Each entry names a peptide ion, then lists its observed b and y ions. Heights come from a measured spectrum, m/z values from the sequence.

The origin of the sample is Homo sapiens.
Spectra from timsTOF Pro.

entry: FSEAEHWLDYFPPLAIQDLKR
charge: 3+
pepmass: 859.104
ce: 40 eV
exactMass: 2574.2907
mz_values: [330.195, 364.150, 416.298, 422.256, 435.187, 478.798, 527.324, 531.325, 558.243, 564.230, 575.851, 639.775, 649.385, 659.383, 701.289, 713.309, 761.836, 772.468, 788.430, 843.505, 887.368, 938.012, 956.589, 1000.452, 1006.541, 1053.641, 1115.479, 1150.694, 1171.102, 1278.543, 1297.763, 1425.611]
intensity_values: [13, 6, 7, 12, 8, 15, 11, 4, 17, 10, 100, 11, 12, 4, 15, 2, 9, 16, 11, 35, 9, 9, 2, 2, 11, 21, 6, 18, 5, 6, 2, 10]
assignment: ["y5^2", "b3", "y3", "y7^2", "b4", "y8^2", "y9^2", "y4", "b9^2", "b5", "y10^2", "b10^2", "y11^2", "y5", "b6", "b11^2", "b12^2", "y6", "y13^2", "y7", "b7", "y15^2", "y8", "b8", "y16^2", "y9", "b9", "y10", "y19^2", "b10", "y11", "b11"]

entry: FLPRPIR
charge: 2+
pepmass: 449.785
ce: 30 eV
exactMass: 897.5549
mz_values: [261.160, 288.203, 385.256, 514.314, 541.357, 611.366, 638.410, 724.450, 751.494]
intensity_values: [8, 21, 100, 23, 15, 28, 58, 25, 28]
assignment: ["b2", "y2", "y3", "b4", "y4", "b5", "y5", "b6", "y6"]

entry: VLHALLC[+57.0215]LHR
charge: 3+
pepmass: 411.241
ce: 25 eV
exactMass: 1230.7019
mz_values: [312.178, 425.262, 510.282, 585.293, 698.377, 811.461, 882.498]
intensity_values: [78, 38, 100, 59, 38, 24, 25]
assignment: ["y2", "y3", "y8^2", "y4", "y5", "y6", "y7"]

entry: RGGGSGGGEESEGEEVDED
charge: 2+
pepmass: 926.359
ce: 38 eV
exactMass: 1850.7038
mz_values: [378.114, 472.226, 477.183, 529.248, 586.269, 606.225, 715.312, 735.268, 792.289, 844.354, 921.332, 931.386, 1008.364, 1060.429, 1117.450, 1246.493, 1266.449, 1375.536, 1474.604, 1589.631]
intensity_values: [70, 65, 52, 100, 65, 79, 38, 24, 26, 47, 55, 24, 76, 94, 44, 12, 22, 41, 52, 40]
assignment: ["y3", "b6", "y4", "b7", "b8", "y5", "b9", "y6", "y7", "b10", "y8", "b11", "y9", "b12", "b13", "b14", "y11", "b15", "b16", "b17"]

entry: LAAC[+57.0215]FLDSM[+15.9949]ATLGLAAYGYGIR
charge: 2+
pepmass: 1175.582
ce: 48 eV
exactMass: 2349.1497
mz_values: [345.224, 416.196, 508.288, 563.265, 565.309, 676.349, 728.373, 791.376, 799.410, 870.447, 983.531, 1040.552, 1153.636]
intensity_values: [30, 45, 59, 20, 100, 67, 98, 58, 94, 36, 52, 17, 17]
assignment: ["y3", "b4", "y4", "b5", "y5", "b6", "y6", "b7", "y7", "y8", "y9", "y10", "y11"]

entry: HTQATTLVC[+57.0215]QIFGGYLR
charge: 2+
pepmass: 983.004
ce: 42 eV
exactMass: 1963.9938
mz_values: [239.114, 367.172, 438.210, 451.266, 508.288, 539.257, 640.305, 712.378, 753.389, 825.462, 852.457, 953.520, 1012.488, 1113.551, 1212.619, 1253.631, 1426.751, 1527.799]
intensity_values: [77, 71, 40, 68, 43, 46, 21, 55, 100, 34, 23, 22, 61, 11, 10, 10, 50, 19]
assignment: ["b2", "b3", "b4", "y3", "y4", "b5", "b6", "y6", "b7", "y7", "b8", "y8", "b9", "y9", "y10", "b11", "y12", "y13"]

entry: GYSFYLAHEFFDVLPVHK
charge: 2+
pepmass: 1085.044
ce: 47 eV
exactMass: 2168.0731
mz_values: [284.172, 383.240, 455.193, 480.293, 593.377, 618.256, 692.445, 731.340, 802.377, 807.472, 939.436, 954.541, 1068.479, 1101.609, 1215.547, 1230.652]
intensity_values: [45, 25, 25, 100, 29, 42, 24, 23, 34, 18, 50, 48, 29, 34, 15, 7]
assignment: ["y2", "y3", "b4", "y4", "y5", "b5", "y6", "b6", "b7", "y7", "b8", "y8", "b9", "y9", "b10", "y10"]

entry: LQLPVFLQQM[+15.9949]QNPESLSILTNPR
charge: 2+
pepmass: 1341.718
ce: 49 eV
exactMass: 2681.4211
mz_values: [242.150, 272.172, 386.215, 452.287, 487.262, 551.355, 600.346, 698.424, 713.430, 800.462, 811.508, 913.547, 939.566, 1000.579, 1067.625, 1226.674, 1340.717, 1342.719, 1456.762, 1468.775]
intensity_values: [51, 38, 41, 34, 50, 35, 55, 37, 41, 35, 16, 43, 16, 32, 26, 40, 18, 100, 20, 43]
assignment: ["b2", "y2", "y3", "b4", "y4", "b5", "y5", "b6", "y6", "y7", "b7", "y8", "b8", "y9", "b9", "y11", "y12", "b11", "b12", "y13"]

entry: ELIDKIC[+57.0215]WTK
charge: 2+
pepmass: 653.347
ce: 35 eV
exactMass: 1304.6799
mz_values: [243.134, 248.160, 356.218, 434.240, 471.245, 594.270, 599.340, 707.354, 712.424, 835.449, 872.455, 950.476, 1063.560]
intensity_values: [100, 78, 11, 34, 10, 29, 10, 41, 57, 63, 47, 75, 34]
assignment: ["b2", "y2", "b3", "y3", "b4", "y4", "b5", "y5", "b6", "y6", "b7", "y7", "y8"]

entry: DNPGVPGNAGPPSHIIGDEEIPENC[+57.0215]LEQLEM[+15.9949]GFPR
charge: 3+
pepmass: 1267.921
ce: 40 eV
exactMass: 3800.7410
mz_values: [272.172, 327.130, 384.151, 476.262, 483.220, 580.273, 623.297, 752.340, 822.374, 848.408, 865.424, 868.393, 993.482, 1033.993, 1053.977, 1122.525, 1140.001, 1160.533, 1204.062, 1235.609, 1405.140]
intensity_values: [31, 32, 100, 26, 93, 48, 34, 74, 51, 51, 28, 56, 14, 28, 83, 24, 24, 82, 73, 66, 58]
assignment: ["y2", "b3", "b4", "y4", "b5", "b6", "y5", "y6", "b9", "b18^2", "y7", "y14^2", "y8", "b21^2", "y17^2", "y9", "y19^2", "b13", "b24^2", "y10", "b27^2"]